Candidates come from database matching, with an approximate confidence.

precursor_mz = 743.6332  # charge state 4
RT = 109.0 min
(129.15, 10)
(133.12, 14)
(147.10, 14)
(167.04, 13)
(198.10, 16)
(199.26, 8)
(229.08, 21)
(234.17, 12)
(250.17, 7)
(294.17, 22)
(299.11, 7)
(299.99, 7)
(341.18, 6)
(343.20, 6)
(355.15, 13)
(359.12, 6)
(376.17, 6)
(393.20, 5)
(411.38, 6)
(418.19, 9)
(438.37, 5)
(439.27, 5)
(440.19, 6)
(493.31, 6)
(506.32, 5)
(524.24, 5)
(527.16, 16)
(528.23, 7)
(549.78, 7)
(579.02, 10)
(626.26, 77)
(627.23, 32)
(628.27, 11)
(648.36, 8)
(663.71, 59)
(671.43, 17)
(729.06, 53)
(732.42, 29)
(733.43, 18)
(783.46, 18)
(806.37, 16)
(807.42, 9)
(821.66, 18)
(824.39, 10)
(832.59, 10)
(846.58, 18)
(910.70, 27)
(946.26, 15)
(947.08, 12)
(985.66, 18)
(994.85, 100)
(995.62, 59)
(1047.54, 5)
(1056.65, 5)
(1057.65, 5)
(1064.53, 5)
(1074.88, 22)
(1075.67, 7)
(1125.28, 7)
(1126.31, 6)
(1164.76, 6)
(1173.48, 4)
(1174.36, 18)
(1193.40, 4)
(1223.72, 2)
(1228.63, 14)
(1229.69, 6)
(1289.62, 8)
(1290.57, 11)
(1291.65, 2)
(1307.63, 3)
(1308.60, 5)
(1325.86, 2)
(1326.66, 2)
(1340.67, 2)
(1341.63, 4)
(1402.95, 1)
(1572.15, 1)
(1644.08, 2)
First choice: [+57.0215]-HC[+57.0215]TAVPTC[+57.0215]PAELLRPIHEIATEAISK (55%); else H[+57.0215]C[+57.0215]TAVPTC[+57.0215]PAELLRPIHEIATEAISK (35%)
From protein: Vitellogenin 5 precursor (vtg5, A0A8M1N6R0)
Identified fragments, taking the likeliest candidate:
- 129.15: y1-H2O
- 147.10: y1
- 167.04: a1
- 229.08: b3++
- 234.17: y2
- 355.15: b2
- 418.19: y4
- 527.16: b4
- 528.23: b4 iso1
- 626.26: b5
- 627.23: b5 iso1
- 648.36: y6
- 663.71: y18+++
- 671.43: b17+++
- 806.37: b7-H2O
- 807.42: b7-H2O iso1
- 824.39: b7
- 832.59: y8 or b14++
- 910.70: y16++
- 946.26: y17++
- 985.66: y18-H2O++
- 994.85: y18++
- 1074.88: y19++
- 1125.28: y20++
- 1164.76: y21-H2O++
- 1173.48: y21++
- 1290.57: y12-H2O
- 1291.65: y12-H2O iso1
- 1308.60: y12

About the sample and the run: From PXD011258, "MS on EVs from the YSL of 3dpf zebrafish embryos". Sample organism: Danio rerio. Sample details: material: extracellular vesicles. Protein cleavage by trypsin. How were the spectra acquired? On LTQ Orbitrap, using HCD. Fragments were measured at unit resolution, so match them within 0.5 m/z.